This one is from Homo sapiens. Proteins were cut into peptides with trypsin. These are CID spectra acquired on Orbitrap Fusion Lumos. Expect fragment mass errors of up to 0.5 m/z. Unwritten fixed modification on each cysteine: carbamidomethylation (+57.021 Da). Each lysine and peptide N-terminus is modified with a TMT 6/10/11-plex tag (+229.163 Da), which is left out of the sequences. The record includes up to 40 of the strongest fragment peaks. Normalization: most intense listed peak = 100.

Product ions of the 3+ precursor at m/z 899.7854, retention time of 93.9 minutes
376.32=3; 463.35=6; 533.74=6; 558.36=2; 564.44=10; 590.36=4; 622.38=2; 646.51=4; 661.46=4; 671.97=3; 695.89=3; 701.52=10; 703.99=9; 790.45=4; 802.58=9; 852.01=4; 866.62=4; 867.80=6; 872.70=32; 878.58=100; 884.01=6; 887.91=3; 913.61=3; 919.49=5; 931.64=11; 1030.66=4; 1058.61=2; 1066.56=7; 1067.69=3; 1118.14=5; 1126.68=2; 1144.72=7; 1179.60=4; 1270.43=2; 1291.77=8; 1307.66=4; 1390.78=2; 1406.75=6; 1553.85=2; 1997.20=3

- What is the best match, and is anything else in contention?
  SESQEEM[Oxidation]LQVFNVETHTSK 0.99

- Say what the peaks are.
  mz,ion
376.32,y1
463.35,y2
564.44,y3
701.52,y4
802.58,y5
931.64,y6
1030.66,y7
1144.72,y8
1291.77,y9
646.51,y9²⁺
1390.78,y10
695.89,y10²⁺
661.46,b4
790.45,b5
919.49,b6
1066.56,b7
1179.60,b8
590.36,b8²⁺
1307.66,b9
1406.75,b10
703.99,b10²⁺
1553.85,b11
884.01,b13²⁺
1997.20,b15
913.61,y6-H2O
1058.61,b16-H2O²⁺

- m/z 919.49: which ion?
  The annotation at m/z 919.49 is b6, which stands for the first 6 residues (SESQEE), charge 1+.

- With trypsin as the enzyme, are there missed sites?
  Count: 0.

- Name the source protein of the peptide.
  HEAT repeat-containing protein 1 (HEATR1, Q9H583), residues 1490 to 1508.